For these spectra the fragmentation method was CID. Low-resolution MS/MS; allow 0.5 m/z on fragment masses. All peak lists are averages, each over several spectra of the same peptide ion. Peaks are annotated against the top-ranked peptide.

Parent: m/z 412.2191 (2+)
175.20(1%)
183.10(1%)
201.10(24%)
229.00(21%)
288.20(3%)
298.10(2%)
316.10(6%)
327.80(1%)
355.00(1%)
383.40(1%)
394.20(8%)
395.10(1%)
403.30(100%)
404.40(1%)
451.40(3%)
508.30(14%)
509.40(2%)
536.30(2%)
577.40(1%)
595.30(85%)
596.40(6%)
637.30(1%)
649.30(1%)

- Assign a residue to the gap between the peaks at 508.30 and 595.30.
  The residue matching the gap of 87.00 is serine (S), residue mass 87.03.

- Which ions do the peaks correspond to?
  precursor-H2O^2+ at 403.30, y(5) at 595.30, a(2) at 201.10, b(2) at 229.00, y(4) at 508.30, y(5) iso1 at 596.40, b(3) at 316.10, y(3) at 451.40, b(3)-H2O at 298.10, y(4) iso1 at 509.40, b(6) at 649.30

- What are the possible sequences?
  DLSGYIR (firm)

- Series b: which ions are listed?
  b2, b3 and b6.

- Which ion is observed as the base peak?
  The m/z 403.30 peak is precursor-H2O^2+, meaning the whole peptide after loss of water.

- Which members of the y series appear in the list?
  y3, y4 and y5.